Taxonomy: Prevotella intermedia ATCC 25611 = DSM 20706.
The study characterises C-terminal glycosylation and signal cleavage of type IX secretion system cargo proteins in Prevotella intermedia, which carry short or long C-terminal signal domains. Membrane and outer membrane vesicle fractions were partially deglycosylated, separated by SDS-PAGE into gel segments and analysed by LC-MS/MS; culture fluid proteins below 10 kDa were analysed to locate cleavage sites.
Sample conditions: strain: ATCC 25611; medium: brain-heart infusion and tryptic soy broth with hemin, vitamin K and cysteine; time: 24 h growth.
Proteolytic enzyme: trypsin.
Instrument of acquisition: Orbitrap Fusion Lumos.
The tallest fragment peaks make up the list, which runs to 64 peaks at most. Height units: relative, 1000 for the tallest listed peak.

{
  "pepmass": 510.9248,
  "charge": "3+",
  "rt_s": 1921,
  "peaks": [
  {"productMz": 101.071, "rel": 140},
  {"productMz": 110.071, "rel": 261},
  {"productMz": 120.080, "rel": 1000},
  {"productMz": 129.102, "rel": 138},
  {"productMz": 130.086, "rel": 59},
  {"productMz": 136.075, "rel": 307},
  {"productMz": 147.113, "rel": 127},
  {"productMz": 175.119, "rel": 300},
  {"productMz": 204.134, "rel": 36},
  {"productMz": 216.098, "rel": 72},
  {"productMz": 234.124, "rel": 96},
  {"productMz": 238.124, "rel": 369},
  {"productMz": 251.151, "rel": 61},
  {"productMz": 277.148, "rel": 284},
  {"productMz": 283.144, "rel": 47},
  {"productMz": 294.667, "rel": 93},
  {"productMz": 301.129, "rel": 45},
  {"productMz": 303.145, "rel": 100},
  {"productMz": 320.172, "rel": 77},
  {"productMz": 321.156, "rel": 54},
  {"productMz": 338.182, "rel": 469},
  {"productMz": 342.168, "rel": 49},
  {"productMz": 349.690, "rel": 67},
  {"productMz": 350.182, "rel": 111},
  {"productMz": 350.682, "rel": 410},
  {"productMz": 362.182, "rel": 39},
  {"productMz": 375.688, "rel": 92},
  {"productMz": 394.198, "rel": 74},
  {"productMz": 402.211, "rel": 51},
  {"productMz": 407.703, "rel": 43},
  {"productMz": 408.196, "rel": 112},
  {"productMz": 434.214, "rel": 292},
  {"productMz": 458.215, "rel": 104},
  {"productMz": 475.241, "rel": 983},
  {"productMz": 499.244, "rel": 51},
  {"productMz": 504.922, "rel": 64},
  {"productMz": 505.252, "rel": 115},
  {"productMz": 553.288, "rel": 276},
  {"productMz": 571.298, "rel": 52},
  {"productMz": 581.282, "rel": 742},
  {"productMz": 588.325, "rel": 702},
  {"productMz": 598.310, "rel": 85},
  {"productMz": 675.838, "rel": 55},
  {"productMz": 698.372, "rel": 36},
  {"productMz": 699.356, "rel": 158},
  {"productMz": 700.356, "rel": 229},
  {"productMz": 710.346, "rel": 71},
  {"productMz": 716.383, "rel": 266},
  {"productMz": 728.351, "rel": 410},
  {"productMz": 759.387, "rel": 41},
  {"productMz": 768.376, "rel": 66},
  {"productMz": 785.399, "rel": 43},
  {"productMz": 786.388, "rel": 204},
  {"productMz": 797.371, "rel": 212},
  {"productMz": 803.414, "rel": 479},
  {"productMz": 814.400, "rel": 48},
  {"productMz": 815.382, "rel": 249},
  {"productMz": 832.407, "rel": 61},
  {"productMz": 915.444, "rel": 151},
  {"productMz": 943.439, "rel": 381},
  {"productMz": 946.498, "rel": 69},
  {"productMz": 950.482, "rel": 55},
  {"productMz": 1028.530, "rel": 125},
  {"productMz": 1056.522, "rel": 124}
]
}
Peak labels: y1 at 175.12; y2 at 338.18; y3 at 475.24; y3²⁺ at 238.12; y4 at 588.33; y4²⁺ at 294.67; y5 at 716.38; y6 at 803.41; y6²⁺ at 402.21; y7 at 950.48; b2 at 320.17; b3 at 434.21; b4 at 581.28; b5 at 728.35; b6 at 815.38; b6²⁺ at 408.20; b7 at 943.44; b8 at 1056.52; y2-NH3 at 321.16; y3-NH3 at 458.22; y4-NH3 at 571.30; y5-NH3 at 699.36; y5-NH3²⁺ at 350.18; y6-H2O at 785.40; y6-NH3 at 786.39; y10-NH3²⁺ at 675.84; b2-NH3 at 303.15; b5-H2O at 710.35; b6-H2O at 797.37; a4 at 553.29; a5 at 700.36; a7 at 915.44; a8 at 1028.53; parent-H2O³⁺ at 504.92; parent-NH3³⁺ at 505.25; internal SQ at 216.10; internal LH at 251.15; internal HY at 301.13; immonium Q at 101.07; immonium H at 110.07; immonium F at 120.08; immonium Y at 136.08
Best hit: YRNFFSQLHYR
Chance of being right: 0.99
Modifications: none
Calculated monoisotopic mass: 1529.7528 Da
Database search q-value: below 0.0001